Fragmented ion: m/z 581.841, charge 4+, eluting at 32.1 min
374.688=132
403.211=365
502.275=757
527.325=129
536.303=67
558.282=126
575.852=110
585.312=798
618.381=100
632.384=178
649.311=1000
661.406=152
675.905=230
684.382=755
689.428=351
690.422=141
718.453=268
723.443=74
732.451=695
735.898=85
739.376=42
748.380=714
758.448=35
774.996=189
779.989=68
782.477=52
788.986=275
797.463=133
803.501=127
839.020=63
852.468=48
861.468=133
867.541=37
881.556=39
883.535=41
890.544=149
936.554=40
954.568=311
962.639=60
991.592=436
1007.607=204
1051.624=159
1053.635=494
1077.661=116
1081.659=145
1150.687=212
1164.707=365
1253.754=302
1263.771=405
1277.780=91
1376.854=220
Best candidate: TVVSDKKPLITAPLIVM[Oxidation]VNNR (0.90)
Calculated mass: 2323.3297 Da | Matched intensity: 60% | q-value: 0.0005 | Precursor neutral mass: 2323.335 Da
Annotation: y6(2+) (374.688), y3 (403.211), y4 (502.275), y9(2+) (536.303), y5-CH4SO (585.312), b12-H2O(2+) (618.381), y5 (649.311), b13(2+) (675.905), y6-CH4SO (684.382), b14-H2O(2+) (723.443), b14(2+) (732.451), y6 (748.380), b7 (758.448), b15-H2O(2+) (779.989), b15(2+) (788.986), y7-CH4SO (797.463), y7 (861.468), y9-CH4SO (1007.607), b10 (1081.659), b11-H2O (1164.707), b12 (1253.754)

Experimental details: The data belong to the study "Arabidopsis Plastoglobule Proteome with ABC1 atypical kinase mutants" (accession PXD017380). Derived from Arabidopsis thaliana. Recorded for this sample: strain: Col-0; time: 2.5 weeks growth; medium: soil, 16 hour photoperiod. The enzyme used for digestion was trypsin. Mass spectrometer: Q Exactive.